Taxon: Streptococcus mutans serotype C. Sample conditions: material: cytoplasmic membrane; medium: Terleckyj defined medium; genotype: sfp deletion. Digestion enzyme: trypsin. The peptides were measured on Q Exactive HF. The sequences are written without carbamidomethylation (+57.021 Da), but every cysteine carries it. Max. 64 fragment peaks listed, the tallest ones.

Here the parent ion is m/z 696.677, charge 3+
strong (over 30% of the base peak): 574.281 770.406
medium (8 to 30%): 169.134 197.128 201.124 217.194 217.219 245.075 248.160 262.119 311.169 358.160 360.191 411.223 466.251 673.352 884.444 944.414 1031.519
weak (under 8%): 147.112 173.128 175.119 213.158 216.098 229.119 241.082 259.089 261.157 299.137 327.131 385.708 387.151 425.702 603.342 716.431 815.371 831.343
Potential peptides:
- LSQEEIDEIFNPVYYTK 99%
Modified residues: none; Elemental formula: C96H142N20O32; Matched intensity: 83%; Bonds covered: 11 of 16; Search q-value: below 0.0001; Stretches of unproven order: L1-S2, Q3-D7
Matched peaks: 147.112 [y(1)] | 248.160 [y(2)] | 411.223 [y(3)] | 574.281 [y(4)] | 673.352 [y(5)] | 770.406 [y(6)] | 385.708 [y(6) 2+] | 884.444 [y(7)] | 1031.519 [y(8)] | 201.124 [b(2)] | 815.371 [b(7)] | 944.414 [b(8)] | 311.169 [b(3)-H2O] | 173.128 [a(2)] | 169.134 [internal-PV-CO] | 197.128 [internal-PV] | 216.098 [internal-SQ] | 229.119 [internal-ID] | 241.082 [internal-EE-H2O] | 245.075 [internal-DE] | 259.089 [internal-EE] | 261.157 [internal-IF] | 262.119 [internal-FN] | 299.137 [internal-YY-CO] | 327.131 [internal-YY] | 358.160 [internal-EID] | 360.191 [internal-PVY] | 387.151 [internal-QEE]